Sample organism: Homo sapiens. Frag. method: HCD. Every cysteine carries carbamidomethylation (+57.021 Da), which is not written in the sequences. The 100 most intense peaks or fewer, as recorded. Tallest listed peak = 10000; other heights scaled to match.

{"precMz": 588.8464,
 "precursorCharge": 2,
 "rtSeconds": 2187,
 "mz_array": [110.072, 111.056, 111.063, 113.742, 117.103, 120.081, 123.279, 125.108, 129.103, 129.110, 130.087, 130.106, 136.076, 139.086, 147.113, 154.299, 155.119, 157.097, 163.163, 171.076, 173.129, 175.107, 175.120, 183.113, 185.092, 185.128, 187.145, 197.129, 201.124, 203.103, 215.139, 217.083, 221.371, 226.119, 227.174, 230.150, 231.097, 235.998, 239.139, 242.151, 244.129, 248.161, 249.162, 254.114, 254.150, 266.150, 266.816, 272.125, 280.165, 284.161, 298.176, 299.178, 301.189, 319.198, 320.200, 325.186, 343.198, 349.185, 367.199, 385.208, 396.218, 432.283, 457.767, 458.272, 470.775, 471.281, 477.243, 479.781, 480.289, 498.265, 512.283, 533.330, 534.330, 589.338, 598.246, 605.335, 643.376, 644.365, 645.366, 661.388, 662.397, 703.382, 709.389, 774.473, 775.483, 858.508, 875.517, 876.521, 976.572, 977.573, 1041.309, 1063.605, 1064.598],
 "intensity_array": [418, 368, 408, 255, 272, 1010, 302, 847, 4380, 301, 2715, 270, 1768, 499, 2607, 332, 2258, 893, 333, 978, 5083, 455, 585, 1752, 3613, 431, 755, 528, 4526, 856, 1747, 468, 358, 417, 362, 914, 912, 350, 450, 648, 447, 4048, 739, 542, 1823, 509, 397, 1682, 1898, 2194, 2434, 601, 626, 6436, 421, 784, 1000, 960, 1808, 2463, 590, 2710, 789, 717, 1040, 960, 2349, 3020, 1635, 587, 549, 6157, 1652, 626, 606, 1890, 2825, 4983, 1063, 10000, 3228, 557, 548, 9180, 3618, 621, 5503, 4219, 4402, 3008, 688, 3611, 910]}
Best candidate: LSTTLQTIATK (prob. 99%)
Elemental formula: C51H93N13O18
Calculated monoisotopic mass: 1175.6762 Da
Mass error: +1.8 ppm
Explained intensity: 73%
Backbone bonds with an ion: 10 of 10
Stretches of unproven order: none
Peaks accounted for:
y1-18 129.103
y1-17 130.087
y1-18 iso1 130.106
y1 147.113
a2 173.129
TT-28 internal 175.107
b2-18 183.113
TT-18 internal 185.092
IA internal 185.128
TL-28 internal 187.145
TL-18 internal 197.129
b2 201.124
TT internal 203.103
TL internal 215.139
y2-18 230.150
LQ internal 242.151
y2 248.161
y2 iso1 249.162
b3-18 284.161
y3-18 301.189
y3 319.198
y3 iso1 320.200
TLQ-18 internal 325.186
TLQ internal 343.198
b4-18 385.208
y4 432.283
y9-18^2 479.781
y5 533.330
y5 iso1 534.330
y6-18 643.376
b6 644.365
b6 iso1 645.366
y6 661.388
y6 iso1 662.397
y7 774.473
y7 iso1 775.483
y8 875.517
y8 iso1 876.521
y9 976.572
y9 iso1 977.573
y10 1063.605